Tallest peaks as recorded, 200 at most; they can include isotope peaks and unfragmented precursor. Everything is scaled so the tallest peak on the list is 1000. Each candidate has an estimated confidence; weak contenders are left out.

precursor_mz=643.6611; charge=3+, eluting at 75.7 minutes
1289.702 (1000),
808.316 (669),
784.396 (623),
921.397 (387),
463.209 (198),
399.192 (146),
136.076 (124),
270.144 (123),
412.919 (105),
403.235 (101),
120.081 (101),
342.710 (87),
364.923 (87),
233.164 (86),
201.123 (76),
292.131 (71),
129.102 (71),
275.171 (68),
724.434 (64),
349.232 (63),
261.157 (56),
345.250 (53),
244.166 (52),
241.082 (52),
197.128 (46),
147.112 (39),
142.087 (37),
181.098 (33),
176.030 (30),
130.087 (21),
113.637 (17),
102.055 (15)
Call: [+27.9949]-LQEFKQETLAFYQQK (confidence 90%)
PTMs: formylation on the N-terminus | Chemical formula: C89H133N21O27 | Monoisotopic mass: 1927.9680 Da | Precursor mass error: -3.4 ppm | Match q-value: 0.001 | Organism: Chlamydomonas reinhardtii
Peak assignments: y1 (147.11) | y2 (275.17) | y3 (403.24) | y6 (784.40) | b1 (142.09) | b2 (270.14) | b3 (399.19) | y1-H2O (129.10) | y1-NH3 (130.09) | E immonium (102.06) | F immonium (120.08) | Y immonium (136.08)

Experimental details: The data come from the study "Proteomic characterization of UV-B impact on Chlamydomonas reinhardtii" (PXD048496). Organism(s): Chlamydomonas reinhardtii. Sample conditions: material: cells, membrane-enriched pellet; treatment: UV-B; time: 16 h; medium: High Salt Medium. Digestion protease: trypsin. Tandem mass spectra were obtained on Q Exactive HF.